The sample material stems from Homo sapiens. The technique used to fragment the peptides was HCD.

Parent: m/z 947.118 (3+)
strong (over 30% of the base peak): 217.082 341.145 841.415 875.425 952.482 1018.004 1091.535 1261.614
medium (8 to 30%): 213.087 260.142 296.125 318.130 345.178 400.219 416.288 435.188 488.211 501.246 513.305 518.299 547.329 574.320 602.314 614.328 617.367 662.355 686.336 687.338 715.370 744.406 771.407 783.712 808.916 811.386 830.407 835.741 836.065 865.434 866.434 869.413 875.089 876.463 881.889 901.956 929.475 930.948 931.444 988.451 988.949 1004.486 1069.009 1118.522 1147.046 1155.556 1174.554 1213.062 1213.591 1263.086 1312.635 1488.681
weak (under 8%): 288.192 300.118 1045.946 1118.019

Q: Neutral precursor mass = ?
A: It is 2838.332 Da, since (m/z − 1.00728) × 3 gives that value.

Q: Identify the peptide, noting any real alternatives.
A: SETPDQFMTADETRNLQNVDMKIGV
Confidence: 99%

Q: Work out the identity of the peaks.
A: b2 at 217.082, y22++ at 1261.614, y23+++ M+1 at 875.425, y18++ at 1018.004, int. PDQ at 341.145, y17++ at 952.482, y19++ at 1091.535, y5 at 547.329, b3 at 318.130, y23+++ at 875.089, y4 at 416.288, int. PD at 213.087, int. PDQF at 488.211, y15++ at 866.434, y16++ at 901.956, int. MK at 260.142, y6 at 662.355, y20++ at 1155.556, y13++ at 744.406, y14++ at 808.916, y20-NH3++ at 1147.046, y3 at 288.192, b3-H2O at 300.118